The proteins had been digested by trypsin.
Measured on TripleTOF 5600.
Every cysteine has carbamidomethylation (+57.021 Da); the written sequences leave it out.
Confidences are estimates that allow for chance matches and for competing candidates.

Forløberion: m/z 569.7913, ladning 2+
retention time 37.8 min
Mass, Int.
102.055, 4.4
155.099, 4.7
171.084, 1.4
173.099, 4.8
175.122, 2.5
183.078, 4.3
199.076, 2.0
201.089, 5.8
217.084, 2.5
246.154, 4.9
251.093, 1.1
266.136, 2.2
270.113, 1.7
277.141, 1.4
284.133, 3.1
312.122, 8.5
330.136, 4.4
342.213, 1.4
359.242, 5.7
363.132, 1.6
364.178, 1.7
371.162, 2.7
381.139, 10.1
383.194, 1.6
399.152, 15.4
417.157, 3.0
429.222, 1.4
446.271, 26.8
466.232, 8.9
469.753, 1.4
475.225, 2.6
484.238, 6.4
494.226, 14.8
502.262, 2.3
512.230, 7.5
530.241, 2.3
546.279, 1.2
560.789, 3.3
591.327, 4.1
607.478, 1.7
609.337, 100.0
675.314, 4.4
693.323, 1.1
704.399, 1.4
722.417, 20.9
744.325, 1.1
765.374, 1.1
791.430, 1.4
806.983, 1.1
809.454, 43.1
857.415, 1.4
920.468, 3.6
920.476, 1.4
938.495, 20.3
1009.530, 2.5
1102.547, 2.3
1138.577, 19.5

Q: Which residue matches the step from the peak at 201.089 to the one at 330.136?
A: gap=129.047; residue=glutamate (E); residue mass=129.043

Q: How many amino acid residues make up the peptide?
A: A total of 10 residues.

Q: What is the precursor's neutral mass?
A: The calculation (m/z − 1.00728) × 2 returns 1137.568 Da.

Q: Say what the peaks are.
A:
175.122  y1
246.154  y2
359.242  y3
446.271  y4
609.337  y5
722.417  y6
809.454  y7
938.495  y8
469.753  y8++
1009.530  y9
201.089  b2
330.136  b3
417.157  b4
530.241  b5
693.323  b6
342.213  y3-NH3
591.327  y5-H2O
704.399  y6-H2O
791.430  y7-H2O
920.476  y8-H2O
183.078  b2-H2O
312.122  b3-H2O
399.152  b4-H2O
512.230  b5-H2O
102.055  a1
560.789  p-H2O++
1138.577  p
217.084  internal-ES

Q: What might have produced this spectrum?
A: EAESIYSLAR
ID confidence: 99%
Not ruled out: nothing close

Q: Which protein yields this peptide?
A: Na(+)/H(+) exchange regulatory cofactor NHE-RF3 (Pdzk1, Q9JIL4), residues 323 to 332.

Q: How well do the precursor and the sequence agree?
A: The m/z should be 569.7906 in theory, so the error is +1.3 ppm.